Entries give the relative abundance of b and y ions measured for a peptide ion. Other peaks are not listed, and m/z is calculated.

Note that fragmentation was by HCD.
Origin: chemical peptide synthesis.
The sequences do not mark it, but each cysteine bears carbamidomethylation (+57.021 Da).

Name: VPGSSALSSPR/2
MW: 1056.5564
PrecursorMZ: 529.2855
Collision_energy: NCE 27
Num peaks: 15
175.119 4 y1
197.128 8 b2
254.150 1 b3
272.172 3 y2
341.182 2 b4
359.198 2 y7++
359.204 2 y3
446.236 8 y4
479.751 100 y10++
559.320 5 y5
630.357 3 y6
717.389 5 y7
804.421 2 y8
861.442 16 y9
958.495 3 y10

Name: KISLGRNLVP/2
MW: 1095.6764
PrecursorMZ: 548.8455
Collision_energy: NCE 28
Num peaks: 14
116.071 21 y1
215.139 3 y2
242.186 4 b2
329.218 1 b3
385.238 1 b7++
441.780 15 b8++
491.314 100 b9++
655.389 4 y6
768.473 2 y7
769.468 1 b7
855.505 25 y8
882.552 5 b8
968.589 8 y9
981.620 19 b9

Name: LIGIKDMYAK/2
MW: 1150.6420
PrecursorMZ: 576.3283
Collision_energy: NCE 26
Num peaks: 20
147.113 15 y1
218.150 8 y2
227.175 22 b2
284.197 14 b3
378.191 2 y6++
381.213 2 y3
397.281 4 b4
434.733 2 y7++
463.244 66 y8++
512.254 13 y4
519.786 38 y9++
627.281 11 y5
640.403 8 b6
755.376 27 y6
771.443 4 b7
868.460 5 y7
925.481 100 y8
934.507 9 b8
1005.544 12 b9
1038.565 1 y9

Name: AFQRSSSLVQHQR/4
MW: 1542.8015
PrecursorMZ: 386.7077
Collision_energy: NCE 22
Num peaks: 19
175.119 1 y1
219.113 5 b2
220.622 1 y3++
252.140 1 b4++
284.651 1 y4++
295.656 1 b5++
303.178 3 y2
334.185 4 y5++
390.727 2 y6++
399.886 4 y10+++
434.243 4 y7++
440.236 9 y3
442.573 100 y11+++
477.759 1 y8++
491.595 52 y12+++
521.275 2 y9++
568.295 11 y4
667.363 3 y5
764.369 1 b7

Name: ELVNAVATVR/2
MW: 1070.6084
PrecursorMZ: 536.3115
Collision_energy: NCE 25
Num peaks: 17
175.119 5 y1
243.134 57 b2
274.187 4 y2
342.202 12 b3
365.714 5 y7++
375.235 15 y3
415.248 13 y8++
446.272 75 y4
456.245 3 b4
471.790 1 y9++
527.282 10 b5
545.341 61 y5
616.378 41 y6
626.351 4 b6
697.388 1 b7
730.421 100 y7
829.489 51 y8

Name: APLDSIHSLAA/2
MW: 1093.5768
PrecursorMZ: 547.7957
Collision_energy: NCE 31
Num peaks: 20
161.092 45 y2
169.097 93 b2
274.176 6 y3
282.181 18 b3
361.208 5 y4
367.695 30 b7++
397.208 13 b4
411.211 88 b8++
467.753 97 b9++
498.267 42 y5
503.272 32 b10++
512.277 100 y10++
597.324 7 b6
611.351 7 y6
734.383 16 b7
813.410 67 y8
821.415 21 b8
926.494 73 y9
934.499 24 b9
1023.547 13 y10

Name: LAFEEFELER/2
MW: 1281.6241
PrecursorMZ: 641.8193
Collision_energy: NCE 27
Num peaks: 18
175.119 12 y1
185.128 61 b2
304.162 11 y2
332.197 17 b3
417.246 19 y3
461.239 8 b4
546.288 27 y4
549.759 49 y8++
585.277 2 y9++
590.282 7 b5
693.357 66 y5
737.350 2 b6
822.399 100 y6
866.393 2 b7
951.442 81 y7
1098.510 95 y8
1108.520 1 b9
1169.547 36 y9

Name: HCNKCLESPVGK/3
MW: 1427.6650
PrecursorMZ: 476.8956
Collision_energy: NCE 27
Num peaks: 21
147.113 34 y1
204.134 89 y2
298.097 35 b2
303.203 5 y3
350.636 65 b5++
400.255 44 y4
407.178 35 b6++
412.140 6 b3
445.226 25 y8++
487.287 80 y5
515.216 57 b8++
540.235 39 b4
563.742 51 b9++
566.295 20 y10++
613.276 57 b10++
616.330 100 y6
641.787 26 b11++
646.310 98 y11++
729.414 84 y7
889.445 32 y8
1029.424 9 b8